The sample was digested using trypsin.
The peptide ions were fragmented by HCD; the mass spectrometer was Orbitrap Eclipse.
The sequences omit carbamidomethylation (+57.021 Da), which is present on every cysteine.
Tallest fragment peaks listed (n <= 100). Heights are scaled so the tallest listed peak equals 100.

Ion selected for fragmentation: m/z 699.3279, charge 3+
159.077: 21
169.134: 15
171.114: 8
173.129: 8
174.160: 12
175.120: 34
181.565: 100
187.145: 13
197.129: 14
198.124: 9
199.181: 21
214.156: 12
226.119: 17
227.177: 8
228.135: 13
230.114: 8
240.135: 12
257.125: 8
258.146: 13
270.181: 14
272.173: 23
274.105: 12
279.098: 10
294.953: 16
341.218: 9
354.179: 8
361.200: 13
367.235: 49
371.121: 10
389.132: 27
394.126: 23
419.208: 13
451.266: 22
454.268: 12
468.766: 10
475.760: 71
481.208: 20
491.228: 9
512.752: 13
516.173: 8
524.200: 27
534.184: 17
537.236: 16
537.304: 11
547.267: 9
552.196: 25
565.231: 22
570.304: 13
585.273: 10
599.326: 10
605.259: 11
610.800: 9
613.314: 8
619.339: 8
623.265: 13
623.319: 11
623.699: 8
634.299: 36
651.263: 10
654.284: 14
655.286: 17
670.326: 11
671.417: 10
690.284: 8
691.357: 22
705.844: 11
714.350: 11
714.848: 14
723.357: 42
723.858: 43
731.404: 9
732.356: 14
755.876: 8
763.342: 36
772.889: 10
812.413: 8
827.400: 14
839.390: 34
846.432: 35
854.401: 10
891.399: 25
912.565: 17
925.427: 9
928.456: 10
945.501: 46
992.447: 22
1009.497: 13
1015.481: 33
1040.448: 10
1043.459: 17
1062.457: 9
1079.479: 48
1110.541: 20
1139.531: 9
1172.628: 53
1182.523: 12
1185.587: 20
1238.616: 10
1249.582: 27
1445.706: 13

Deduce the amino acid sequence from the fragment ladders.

The precursor at m/z 699.3279, charge 3+, has a neutral mass of 2094.962 Da.

y series, read from the C-terminus, beginning at water plus a proton (19.018):
y1 175.120: +156.102 = R
y2 272.173: +97.053 = P
y3 419.208: +147.035 = M(+15.99)
y4 547.267: +128.059 = Q
y5 634.299: +87.032 = S
y6 763.342: +129.043 = E
y7 891.399: +128.057 = Q
y8 992.447: +101.048 = T
y9 1079.479: +87.032 = S
y ion 1249.582: +170.103 = a gap that fits A + V, or G + L/I (order open)
y ion 1445.706: +196.124 = a gap that fits P + V (order open)
The gap from the last y ion to the whole peptide (MH+) is 650.26, which corresponds to an open gap

In the b series, reading runs from the N-terminus and begins at a proton (1.007):
b2 159.077: +158.070 = a gap that fits A + S, or G + T (order open)
b3 274.105: +115.028 = D
b4 389.132: +115.027 = D
b5 552.196: +163.064 = Y
b6 651.263: +99.067 = V

Putting the steps together: [158.070 Da]DDYV[196.124 Da][170.103 Da]STQESQM[Oxidation]PR. This is not a full sequence.

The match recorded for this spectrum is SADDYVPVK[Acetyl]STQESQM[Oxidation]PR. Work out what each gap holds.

- SA: calculated 158.069, observed 158.070
- PV: calculated 196.121, observed 196.124
- K[Acetyl]: calculated 170.106, observed 170.103
Whole peptide: calculated 2094.953 Da, measured 2094.962.

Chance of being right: 99%
Ions assigned: 159.08 -> b2, 175.12 -> y1, 272.17 -> y2, 274.11 -> b3, 367.24 -> internal-PVK[Acetyl], 371.12 -> b4-18, 389.13 -> b4, 394.13 -> internal-DDY, 419.21 -> y3, 454.27 -> internal-PVK[Acetyl]S, 524.20 -> a5, 534.18 -> b5-18, 547.27 -> y4, 552.20 -> b5, 570.30 -> y5-64, 623.27 -> a6, 634.30 -> y5, 651.26 -> b6, 691.36 -> y12-64^2, 714.35 -> y12-18^2, 714.85 -> y12-17^2, 723.36 -> y12^2, 723.86 -> y12^2+i, 763.34 -> y6, 772.89 -> y13^2, 827.40 -> y7-64, 839.39 -> b15^2, 891.40 -> y7, 928.46 -> y8-64, 992.45 -> y8, 1015.48 -> y9-64, 1062.46 -> y9-17, 1079.48 -> y9, 1185.59 -> y10-64, 1249.58 -> y10, 1445.71 -> y12